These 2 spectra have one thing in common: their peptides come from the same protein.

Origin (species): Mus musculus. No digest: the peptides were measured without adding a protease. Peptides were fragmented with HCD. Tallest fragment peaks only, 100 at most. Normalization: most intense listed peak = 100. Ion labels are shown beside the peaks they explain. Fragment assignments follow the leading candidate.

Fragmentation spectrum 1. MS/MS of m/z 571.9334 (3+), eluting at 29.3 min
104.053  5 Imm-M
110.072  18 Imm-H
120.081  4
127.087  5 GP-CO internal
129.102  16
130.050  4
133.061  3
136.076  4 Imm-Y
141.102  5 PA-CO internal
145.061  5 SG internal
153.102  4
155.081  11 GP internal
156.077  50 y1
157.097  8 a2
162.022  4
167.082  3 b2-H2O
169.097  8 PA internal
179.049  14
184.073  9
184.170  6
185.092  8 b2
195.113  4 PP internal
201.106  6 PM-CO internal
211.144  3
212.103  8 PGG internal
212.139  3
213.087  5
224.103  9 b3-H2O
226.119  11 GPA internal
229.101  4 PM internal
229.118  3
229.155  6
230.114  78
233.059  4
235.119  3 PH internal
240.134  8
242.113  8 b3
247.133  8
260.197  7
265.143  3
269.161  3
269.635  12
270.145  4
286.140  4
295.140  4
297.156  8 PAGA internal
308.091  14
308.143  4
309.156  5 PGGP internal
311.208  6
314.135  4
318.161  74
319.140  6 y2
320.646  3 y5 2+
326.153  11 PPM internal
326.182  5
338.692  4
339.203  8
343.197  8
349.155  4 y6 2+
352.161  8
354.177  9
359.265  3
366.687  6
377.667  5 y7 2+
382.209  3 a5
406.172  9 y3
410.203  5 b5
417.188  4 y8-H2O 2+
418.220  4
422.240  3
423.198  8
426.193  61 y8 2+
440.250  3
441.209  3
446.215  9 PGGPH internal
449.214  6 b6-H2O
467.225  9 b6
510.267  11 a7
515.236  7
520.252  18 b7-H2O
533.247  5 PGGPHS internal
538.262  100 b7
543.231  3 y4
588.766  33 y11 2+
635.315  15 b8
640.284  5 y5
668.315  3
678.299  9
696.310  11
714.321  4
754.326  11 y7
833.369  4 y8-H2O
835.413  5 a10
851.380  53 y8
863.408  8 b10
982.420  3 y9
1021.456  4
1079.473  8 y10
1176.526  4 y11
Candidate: PSGPAGAPPMPGGPHSYH
ID confidence: 0.99

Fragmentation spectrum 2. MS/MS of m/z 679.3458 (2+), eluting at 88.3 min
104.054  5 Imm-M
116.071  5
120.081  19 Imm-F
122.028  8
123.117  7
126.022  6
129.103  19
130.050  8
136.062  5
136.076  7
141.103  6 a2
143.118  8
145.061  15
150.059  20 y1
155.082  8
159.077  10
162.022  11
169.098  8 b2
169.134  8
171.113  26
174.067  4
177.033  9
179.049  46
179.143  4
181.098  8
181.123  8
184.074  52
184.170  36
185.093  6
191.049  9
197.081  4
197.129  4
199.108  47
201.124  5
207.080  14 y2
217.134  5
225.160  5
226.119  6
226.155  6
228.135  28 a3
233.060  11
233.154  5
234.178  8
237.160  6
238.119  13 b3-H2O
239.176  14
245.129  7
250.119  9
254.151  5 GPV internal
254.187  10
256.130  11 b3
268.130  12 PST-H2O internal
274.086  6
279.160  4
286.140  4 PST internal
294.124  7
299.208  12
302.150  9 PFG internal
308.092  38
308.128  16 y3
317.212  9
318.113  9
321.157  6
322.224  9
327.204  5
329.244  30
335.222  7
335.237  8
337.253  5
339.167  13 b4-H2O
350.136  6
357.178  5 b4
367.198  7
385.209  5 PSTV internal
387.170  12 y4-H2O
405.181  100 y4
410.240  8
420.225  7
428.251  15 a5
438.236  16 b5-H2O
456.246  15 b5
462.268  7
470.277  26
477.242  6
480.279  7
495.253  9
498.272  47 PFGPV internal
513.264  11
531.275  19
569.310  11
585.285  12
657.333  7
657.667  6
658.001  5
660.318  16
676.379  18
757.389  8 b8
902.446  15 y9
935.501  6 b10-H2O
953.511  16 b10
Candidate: APSTVPFGPVPTGM
ID confidence: 0.99

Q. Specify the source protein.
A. MAPK-interacting and spindle-stabilizing protein-like (Mapk1ip1l, Q8BH93).

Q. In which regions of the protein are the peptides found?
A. APSTVPFGPVPTGM (59-72), PSGPAGAPPMPGGPHSYH (225-242).

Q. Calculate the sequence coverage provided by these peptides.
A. 13% of the protein: 32 of 242 residues.